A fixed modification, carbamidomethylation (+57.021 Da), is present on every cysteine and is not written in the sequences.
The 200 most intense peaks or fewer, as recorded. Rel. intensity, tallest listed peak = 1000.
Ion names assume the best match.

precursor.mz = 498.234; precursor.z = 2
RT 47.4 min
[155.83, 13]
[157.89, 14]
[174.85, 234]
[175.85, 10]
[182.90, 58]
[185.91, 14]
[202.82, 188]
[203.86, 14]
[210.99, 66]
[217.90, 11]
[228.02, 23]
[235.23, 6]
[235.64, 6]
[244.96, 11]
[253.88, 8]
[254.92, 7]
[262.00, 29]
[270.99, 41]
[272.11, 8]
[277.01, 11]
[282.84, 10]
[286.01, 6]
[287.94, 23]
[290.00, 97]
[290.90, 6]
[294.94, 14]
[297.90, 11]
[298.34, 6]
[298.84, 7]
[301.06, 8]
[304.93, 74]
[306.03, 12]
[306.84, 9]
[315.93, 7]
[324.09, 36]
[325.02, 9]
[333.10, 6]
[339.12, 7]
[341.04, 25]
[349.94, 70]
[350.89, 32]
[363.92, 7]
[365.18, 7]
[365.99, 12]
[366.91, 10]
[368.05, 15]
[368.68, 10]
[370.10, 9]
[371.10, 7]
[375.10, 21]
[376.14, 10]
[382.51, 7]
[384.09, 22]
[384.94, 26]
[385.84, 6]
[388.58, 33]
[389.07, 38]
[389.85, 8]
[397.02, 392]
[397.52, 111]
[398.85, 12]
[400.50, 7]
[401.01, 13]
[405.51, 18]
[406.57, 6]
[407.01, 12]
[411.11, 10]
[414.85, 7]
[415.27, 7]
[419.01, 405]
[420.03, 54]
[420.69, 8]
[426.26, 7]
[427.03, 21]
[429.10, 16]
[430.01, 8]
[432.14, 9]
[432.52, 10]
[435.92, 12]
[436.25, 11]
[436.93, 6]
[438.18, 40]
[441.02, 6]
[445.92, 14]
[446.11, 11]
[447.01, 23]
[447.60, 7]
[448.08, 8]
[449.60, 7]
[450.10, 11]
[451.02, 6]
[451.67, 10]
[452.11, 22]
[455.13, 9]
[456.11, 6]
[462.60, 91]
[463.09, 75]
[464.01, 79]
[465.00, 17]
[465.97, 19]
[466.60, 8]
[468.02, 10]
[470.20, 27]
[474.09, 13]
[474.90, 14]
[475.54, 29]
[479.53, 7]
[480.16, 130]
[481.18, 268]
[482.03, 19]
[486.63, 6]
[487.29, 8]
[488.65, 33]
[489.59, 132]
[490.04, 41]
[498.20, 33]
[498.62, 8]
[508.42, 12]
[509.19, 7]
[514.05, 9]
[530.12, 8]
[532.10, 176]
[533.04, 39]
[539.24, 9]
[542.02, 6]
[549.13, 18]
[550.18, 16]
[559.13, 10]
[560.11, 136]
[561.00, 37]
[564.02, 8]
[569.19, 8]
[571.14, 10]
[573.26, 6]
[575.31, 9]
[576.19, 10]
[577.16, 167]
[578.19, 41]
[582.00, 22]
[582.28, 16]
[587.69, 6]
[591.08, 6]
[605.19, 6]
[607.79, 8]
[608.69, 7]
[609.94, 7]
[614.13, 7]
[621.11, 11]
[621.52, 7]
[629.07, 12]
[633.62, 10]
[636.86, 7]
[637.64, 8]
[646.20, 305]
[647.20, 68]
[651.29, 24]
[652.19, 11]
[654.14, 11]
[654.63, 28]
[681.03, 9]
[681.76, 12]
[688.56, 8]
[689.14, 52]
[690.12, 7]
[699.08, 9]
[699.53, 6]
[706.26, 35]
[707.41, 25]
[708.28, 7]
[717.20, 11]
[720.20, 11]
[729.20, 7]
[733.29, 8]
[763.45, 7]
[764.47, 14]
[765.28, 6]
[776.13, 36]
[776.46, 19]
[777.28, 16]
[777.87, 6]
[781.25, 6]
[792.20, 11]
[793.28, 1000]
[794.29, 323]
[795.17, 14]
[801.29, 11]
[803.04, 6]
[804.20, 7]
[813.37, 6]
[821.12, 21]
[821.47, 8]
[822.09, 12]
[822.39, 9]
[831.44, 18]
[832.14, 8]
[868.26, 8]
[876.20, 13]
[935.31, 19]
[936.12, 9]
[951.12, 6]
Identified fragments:
- 793.28: y6
- 419.01: y3
- 397.02: y6^2+
- 794.29: y6 isotope
- 646.20: y5
- 174.85: a2 or y1
- 202.82: b2
- 532.10: y4
- 577.16: b5
- 560.11: b5-17
- 290.00: y2
- 462.60: y7^2+
- 464.01: b4
- 349.94: b3
- 647.20: y5 isotope
- 420.03: y3 isotope
- 689.14: b6-17
- 578.19: b5 isotope
- 533.04: y4 isotope
- 561.00: b5-17 isotope
- 776.13: y6-17
- 706.26: b6
- 447.01: b4-17
- 821.12: b7
- 465.00: b4 isotope
- 690.12: b6-17 isotope
Call: AMFNLEDR [99%]
PTMs: none
Elemental formula: C42H66N12O14S
Cleavages seen: 7 of 7
Measured neutral mass: 994.453 Da
Termini: one end was not made by the enzyme
Order not fixed by the main ion series: none

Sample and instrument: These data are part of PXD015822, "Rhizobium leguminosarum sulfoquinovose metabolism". The origin of the sample is Rhizobium cf. leguminosarum. Conditions of this sample: material: whole cell lysate; treatment: sulfoquinovose. Digestion protease: trypsin. Acquired on LTQ Orbitrap Elite with CID. Fragment tolerance: 0.5 m/z.